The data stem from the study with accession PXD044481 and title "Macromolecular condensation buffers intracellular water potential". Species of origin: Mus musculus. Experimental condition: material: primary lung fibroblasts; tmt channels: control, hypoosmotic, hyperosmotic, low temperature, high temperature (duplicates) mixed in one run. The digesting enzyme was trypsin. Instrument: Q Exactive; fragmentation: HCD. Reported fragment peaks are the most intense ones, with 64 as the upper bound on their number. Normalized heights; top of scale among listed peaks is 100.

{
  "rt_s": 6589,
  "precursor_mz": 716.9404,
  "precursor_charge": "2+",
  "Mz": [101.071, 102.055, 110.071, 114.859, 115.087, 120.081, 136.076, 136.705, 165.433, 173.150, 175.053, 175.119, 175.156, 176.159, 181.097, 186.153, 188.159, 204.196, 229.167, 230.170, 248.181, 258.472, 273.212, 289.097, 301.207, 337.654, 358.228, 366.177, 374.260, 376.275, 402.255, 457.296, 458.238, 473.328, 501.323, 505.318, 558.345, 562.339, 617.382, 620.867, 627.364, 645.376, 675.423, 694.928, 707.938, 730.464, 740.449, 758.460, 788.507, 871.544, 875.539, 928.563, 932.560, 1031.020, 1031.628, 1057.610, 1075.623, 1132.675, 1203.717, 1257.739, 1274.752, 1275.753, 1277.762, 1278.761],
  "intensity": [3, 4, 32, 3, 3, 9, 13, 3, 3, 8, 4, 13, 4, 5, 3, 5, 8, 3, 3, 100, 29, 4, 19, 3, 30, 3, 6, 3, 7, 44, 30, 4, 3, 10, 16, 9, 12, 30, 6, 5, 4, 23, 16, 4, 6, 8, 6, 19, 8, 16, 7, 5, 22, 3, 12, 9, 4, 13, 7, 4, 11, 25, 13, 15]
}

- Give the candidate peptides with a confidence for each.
  [TMT6plex]-ATVGSLLGEK[TMT6plex] - 99%

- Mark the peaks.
  intact tag 230.170
y1+ 376.275
y3+ 562.339
b2+ 402.255
b1+ 301.207
b5+ 645.376
y7+ 932.560
b6+ 758.460
a1+ 273.212
b3+ 501.323
y4+ 675.423
b7+ 871.544
y9+ 1132.675
b4+ 558.345
y8+ 1031.628
a3+ 473.328
y2+ 505.318
b9+ 1057.610
y5+ 788.507
a6+ 730.464
y6+ 875.539
a2+ 374.260
a5+ 617.382
p-H2O++ 707.938
b6-H2O+ 740.449
b8+ 928.563
b5-H2O+ 627.364
immonium E 102.055

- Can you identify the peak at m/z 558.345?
  That's b4+ at m/z 558.345, in other words the first 4 residues (ATVG), charge 1+.

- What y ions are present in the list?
  y1, y2, y3, y4, y5, y6, y7, y8 and y9.